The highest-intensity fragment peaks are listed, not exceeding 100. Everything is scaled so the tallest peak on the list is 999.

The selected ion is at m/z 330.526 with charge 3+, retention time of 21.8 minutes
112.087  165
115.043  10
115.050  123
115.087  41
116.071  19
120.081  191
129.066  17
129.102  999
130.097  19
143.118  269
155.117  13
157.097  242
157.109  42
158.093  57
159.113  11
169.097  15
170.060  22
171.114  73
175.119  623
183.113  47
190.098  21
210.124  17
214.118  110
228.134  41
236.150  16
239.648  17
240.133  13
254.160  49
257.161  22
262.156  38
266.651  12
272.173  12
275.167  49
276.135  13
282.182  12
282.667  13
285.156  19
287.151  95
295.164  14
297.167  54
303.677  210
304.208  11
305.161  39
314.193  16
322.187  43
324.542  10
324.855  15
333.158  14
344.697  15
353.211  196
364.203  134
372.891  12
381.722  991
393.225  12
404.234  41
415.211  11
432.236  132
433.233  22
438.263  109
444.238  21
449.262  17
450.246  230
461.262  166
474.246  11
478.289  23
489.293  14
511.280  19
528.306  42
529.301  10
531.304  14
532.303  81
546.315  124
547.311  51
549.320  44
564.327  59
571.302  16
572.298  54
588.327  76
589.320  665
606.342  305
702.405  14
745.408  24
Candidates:
#1 GGLGVGAFRR (0.99)
Mods: none
Elemental formula: C43H72N16O11
Cleavages seen: 7 of 9
Precursor neutral mass: 988.556 Da
Order taken from the database: F8-R9
Ion assignments: 175.12 = y1 | 478.29 = y3 | 239.65 = y3(2+) | 549.32 = y4 | 275.17 = y4(2+) | 606.34 = y5 | 303.68 = y5(2+) | 353.21 = y6(2+) | 381.72 = y7(2+) | 438.26 = y8(2+) | 115.05 = b2 | 228.13 = b3 | 285.16 = b4 | 157.11 = y1-H2O | 158.09 = y1-NH3 | 314.19 = y2-NH3 | 461.26 = y3-NH3 | 532.30 = y4-NH3 | 266.65 = y4-NH3(2+) | 589.32 = y5-NH3 | 295.16 = y5-NH3(2+) | 344.70 = y6-NH3(2+) | 745.41 = y7-NH3 | 210.12 = b3-H2O | 257.16 = a4 | 324.86 = p-NH3(3+) | 129.07 = internal GA | 129.10 = internal GV-CO | 143.12 = internal GL-CO | 157.10 = internal GV | 171.11 = internal GL | 214.12 = internal GVG | 276.14 = internal GAF | 432.24 = internal GAFR | 112.09 = R-NH3 immonium | 120.08 = F immonium

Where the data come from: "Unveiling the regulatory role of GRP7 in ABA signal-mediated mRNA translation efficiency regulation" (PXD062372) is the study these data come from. The sample is from Arabidopsis thaliana. Conditions of this sample: material: seedlings, 3 days old; strain: Col-0; genotype: pACTIN2::FLAG-eL18y transgenic; extract: anti-FLAG immunoprecipitate; method: in-gel digest, nanoLC-MS/MS Q Exactive. The proteins had been digested by trypsin. Fragmentation used: HCD.